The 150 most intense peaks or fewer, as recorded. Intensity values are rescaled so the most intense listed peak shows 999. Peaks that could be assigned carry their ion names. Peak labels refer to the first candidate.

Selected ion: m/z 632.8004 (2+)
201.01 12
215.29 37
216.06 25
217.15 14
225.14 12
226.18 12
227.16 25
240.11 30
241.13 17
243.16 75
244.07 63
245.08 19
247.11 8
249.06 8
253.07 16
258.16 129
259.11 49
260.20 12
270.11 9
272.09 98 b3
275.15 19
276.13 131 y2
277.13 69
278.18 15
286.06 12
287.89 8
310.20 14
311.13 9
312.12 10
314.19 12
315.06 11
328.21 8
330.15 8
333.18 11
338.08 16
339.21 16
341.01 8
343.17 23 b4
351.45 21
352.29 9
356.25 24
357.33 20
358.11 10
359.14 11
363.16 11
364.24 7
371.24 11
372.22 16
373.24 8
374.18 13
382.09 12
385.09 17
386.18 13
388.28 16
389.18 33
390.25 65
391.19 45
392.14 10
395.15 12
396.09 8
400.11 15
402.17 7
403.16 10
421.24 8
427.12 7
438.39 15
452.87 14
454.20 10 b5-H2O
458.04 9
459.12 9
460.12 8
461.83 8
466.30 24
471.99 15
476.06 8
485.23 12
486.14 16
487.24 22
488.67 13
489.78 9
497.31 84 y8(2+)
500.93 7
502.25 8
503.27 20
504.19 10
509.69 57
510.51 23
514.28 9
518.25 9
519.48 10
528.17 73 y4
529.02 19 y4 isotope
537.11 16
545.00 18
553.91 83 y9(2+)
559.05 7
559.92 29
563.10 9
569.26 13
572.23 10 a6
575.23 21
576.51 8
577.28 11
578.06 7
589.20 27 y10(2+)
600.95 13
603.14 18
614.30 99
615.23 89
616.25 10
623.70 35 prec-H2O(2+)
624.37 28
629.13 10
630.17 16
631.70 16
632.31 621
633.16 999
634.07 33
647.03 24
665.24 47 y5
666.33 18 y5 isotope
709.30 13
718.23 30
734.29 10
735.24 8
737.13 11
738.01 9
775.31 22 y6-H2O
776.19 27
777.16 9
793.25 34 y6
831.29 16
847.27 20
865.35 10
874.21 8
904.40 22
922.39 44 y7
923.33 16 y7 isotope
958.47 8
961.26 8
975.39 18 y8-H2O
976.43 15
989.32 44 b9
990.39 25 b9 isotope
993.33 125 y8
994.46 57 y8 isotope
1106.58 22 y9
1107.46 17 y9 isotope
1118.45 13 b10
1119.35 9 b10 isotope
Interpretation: SAIAEQHHDEK
Posterior probability: 0.99
Modified residues: none
Formula: C52H81N17O20
Theoretical neutral mass: 1263.5844 Da
Backbone bonds with an ion: 9 of 10
Protein: Proline--tRNA ligase (proS, O31755)

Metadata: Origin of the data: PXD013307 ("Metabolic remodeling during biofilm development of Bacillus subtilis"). In terms of species, the sample is from Bacillus subtilis subsp. subtilis NCIB 3610 = ATCC 6051 = DSM 10. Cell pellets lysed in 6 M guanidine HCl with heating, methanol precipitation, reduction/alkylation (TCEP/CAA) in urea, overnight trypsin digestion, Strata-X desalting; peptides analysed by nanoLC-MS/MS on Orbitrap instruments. Recorded for this sample: strain: NCIB 3610; material: pellicle biofilm cells; time: 28 h. Proteins were proteolysed with trypsin. Fragmentation used: HCD. Fragments were measured at unit resolution, so match them within 0.5 m/z.